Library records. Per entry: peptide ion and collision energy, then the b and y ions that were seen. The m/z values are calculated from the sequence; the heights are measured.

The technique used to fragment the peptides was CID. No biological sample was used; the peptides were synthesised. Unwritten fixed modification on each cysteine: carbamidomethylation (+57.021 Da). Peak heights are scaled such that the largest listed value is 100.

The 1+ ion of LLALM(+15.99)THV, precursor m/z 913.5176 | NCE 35
298.213	1	b3
356.193	7	y3
411.297	2	b4
503.228	13	y4
558.332	5	b5
616.312	18	y5
659.380	7	b6
687.349	22	y6
796.439	100	b7
800.433	3	y7

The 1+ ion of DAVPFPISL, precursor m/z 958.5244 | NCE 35
429.271	24	y4
576.339	1	y5
673.392	100	y6
740.398	14	b7
772.460	3	y7
827.430	7	b8

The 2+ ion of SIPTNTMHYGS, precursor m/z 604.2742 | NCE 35
201.123	2	b2
463.194	1	y4
504.216	100	y9^2
551.753	6	b10^2
594.234	3	y5
1007.425	9	y9

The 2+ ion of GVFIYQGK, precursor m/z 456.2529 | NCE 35
157.097	11	b2
204.134	3	y2
304.166	17	b3
332.193	5	y3
378.208	100	y6^2
417.250	22	b4
495.256	40	y4
580.313	5	b5
608.340	29	y5
708.372	4	b6
755.409	77	y6